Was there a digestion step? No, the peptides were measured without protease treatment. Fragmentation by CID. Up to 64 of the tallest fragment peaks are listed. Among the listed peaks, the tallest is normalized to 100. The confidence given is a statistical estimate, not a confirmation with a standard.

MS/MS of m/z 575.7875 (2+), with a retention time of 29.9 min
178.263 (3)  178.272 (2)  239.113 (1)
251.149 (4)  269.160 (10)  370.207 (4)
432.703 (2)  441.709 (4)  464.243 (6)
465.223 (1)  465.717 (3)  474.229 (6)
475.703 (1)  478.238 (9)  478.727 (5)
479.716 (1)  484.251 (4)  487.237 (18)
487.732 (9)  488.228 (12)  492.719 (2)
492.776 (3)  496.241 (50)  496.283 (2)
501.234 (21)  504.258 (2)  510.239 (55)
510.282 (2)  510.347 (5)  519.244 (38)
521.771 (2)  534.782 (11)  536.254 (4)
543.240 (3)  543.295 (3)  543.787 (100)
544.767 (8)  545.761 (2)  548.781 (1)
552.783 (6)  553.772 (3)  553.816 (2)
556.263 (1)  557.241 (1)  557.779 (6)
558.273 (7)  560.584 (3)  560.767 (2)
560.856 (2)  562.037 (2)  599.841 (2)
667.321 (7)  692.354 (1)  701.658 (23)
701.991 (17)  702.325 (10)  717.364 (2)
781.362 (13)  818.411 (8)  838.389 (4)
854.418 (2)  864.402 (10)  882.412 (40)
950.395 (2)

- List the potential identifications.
  1. RYM(ox)SINTHL, 99%

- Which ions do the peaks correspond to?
  543.787 -> precursor-CH4SO++; 510.239 -> b8++; 882.412 -> b7; 501.234 -> b8-H2O++; 781.362 -> b6; 269.160 -> y2; 864.402 -> b7-H2O; 818.411 -> b7-CH4SO; 667.321 -> b5; 370.207 -> y3; 251.149 -> y2-H2O; 484.251 -> y4; 441.709 -> b7++; 432.703 -> b7-H2O++; 854.418 -> a7; 717.364 -> b6-CH4SO

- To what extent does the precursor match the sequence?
  We calculate m/z 575.7873, so the error is +0.3 ppm.

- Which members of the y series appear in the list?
  y2, y3 and y4.

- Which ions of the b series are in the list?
  b5, b6, b7 and b8.

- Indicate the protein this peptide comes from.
  Casein kinase I isoform gamma-1 (CSNK1G1, Q9HCP0), residues 216 to 224 (not unique: other genes encoding it, 2).